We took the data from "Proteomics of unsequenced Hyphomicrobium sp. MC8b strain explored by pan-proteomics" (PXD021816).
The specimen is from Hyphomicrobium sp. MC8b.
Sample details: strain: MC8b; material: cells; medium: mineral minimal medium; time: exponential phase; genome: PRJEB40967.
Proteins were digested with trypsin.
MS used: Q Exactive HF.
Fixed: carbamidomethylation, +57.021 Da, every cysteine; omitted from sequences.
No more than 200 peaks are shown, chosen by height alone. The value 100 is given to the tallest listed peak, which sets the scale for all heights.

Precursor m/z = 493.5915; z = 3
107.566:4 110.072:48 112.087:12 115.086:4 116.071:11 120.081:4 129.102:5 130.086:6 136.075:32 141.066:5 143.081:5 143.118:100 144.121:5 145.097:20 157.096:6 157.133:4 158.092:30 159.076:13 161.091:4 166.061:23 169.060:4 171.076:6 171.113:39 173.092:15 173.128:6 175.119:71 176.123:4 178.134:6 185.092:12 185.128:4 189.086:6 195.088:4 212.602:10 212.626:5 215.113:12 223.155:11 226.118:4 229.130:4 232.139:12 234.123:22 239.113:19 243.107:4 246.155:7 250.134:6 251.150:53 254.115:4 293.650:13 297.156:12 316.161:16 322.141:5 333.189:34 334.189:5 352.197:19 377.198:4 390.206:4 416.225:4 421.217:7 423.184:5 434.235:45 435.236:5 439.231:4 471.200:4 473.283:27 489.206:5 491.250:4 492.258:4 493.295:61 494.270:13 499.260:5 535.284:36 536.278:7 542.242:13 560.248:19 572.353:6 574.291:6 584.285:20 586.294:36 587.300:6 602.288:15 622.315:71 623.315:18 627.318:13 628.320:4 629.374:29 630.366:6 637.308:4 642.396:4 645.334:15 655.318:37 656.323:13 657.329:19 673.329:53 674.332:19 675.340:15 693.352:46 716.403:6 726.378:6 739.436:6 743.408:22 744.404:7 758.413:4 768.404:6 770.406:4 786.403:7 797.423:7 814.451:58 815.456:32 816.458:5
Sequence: IHTSYALASTTTGR (confident)
Molecular formula: C63H103N19O22 | Theoretical neutral mass: 1477.7525 Da | Error: +0.1 ppm | Share of listed intensity explained: 51% | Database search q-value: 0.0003 | Neutral mass: 1477.753 Da | Stretches of unproven order: I1-H2
Ion assignments:
y(1)	175.119
y(2)	232.139
y(3)	333.189
y(4)	434.235
y(5)	535.284
y(6)	622.315
y(7)	693.352
b(2)	251.150
b(3)	352.197
b(4)	439.231
b(5)	602.288
b(6)	673.329
b(7)	786.403
y(1)-NH3	158.092
y(2)-NH3	215.113
y(3)-NH3	316.161
y(4)-H2O	416.225
b(4)-H2O	421.217
b(5)-H2O	584.285
b(6)-H2O	655.318
b(7)-H2O	768.404
a(2)	223.155
a(6)	645.334
int AS-H2O	141.066
int AL-CO	157.133
int AS	159.076
int TS-CO	161.091
int TS-H2O	171.076
int AL	185.128
int TS	189.086
int HT	239.113
int SYA	322.141
int TSYA	423.184
int HTSY	489.206
immonium H	110.072
immonium R-NH3	112.087
immonium Y	136.075
y(1) iso1	176.123
y(3) iso1	334.189
y(4) iso1	435.236
y(6) iso1	623.315
b(6)-H2O iso1	656.323
b(6) iso1	674.332
b(6) iso2	675.340